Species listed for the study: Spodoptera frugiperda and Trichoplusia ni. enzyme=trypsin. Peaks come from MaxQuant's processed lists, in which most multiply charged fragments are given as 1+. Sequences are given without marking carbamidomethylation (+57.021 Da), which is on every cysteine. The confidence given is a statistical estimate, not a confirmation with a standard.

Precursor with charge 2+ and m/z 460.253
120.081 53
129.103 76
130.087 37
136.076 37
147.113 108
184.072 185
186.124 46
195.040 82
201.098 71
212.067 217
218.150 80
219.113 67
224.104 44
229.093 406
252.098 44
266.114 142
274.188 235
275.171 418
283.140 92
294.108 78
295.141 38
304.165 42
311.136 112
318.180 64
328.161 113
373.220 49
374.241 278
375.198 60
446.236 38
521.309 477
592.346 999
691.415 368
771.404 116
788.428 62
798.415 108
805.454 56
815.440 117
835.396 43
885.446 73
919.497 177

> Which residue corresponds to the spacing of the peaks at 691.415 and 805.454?
The separation is 114.039, consistent with asparagine (N) at residue mass 114.043.

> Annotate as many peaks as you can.
y1 +K 147.113
y2 +A 218.150
y3 +G 275.171
y4 +V 374.241
y5 +F 521.309
y6 +A 592.346
y7 +V 691.415
y8 +N 805.454
b2 +NN 229.093
b3 +V 328.161
y1-H2O 129.103
y1-NH3 130.087
y8-NH3 788.428
b2-NH3 212.067
b3-NH3 311.136
a2 201.098
prec 919.497
int AF 219.113
int FVG 304.165
int VAF 318.180
immonium F 120.081

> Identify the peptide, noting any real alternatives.
NNVAFVGAK (confidence 99%)

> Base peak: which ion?
At m/z 592.346: y6, corresponding to the last 6 residues (AFVGAK), charge 1+.